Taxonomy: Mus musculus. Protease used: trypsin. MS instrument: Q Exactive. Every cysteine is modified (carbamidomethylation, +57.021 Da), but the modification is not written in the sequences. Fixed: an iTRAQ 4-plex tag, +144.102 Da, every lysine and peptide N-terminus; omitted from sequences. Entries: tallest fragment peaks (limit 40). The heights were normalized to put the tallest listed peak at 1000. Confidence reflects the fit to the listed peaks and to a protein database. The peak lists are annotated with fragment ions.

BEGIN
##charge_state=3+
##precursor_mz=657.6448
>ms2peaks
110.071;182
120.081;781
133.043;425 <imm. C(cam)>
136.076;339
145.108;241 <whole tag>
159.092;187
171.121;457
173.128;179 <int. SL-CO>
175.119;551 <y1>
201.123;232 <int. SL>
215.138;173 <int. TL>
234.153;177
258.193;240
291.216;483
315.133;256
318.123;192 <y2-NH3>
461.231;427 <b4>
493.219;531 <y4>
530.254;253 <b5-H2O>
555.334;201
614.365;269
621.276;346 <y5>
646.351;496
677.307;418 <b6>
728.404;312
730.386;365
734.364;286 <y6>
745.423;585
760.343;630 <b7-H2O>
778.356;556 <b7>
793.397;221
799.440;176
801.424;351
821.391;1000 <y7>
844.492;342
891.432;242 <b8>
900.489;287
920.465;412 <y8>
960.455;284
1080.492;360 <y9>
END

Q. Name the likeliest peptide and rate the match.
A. {"GMGASETLCVSLQGTCR": "99%"}

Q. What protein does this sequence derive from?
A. Beta-defensin 42 (Defb48, Q3UW22), residues 23 to 39.

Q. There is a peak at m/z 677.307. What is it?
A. At m/z 677.307: b6, corresponding to the first 6 residues (GMGASE), charge 1+.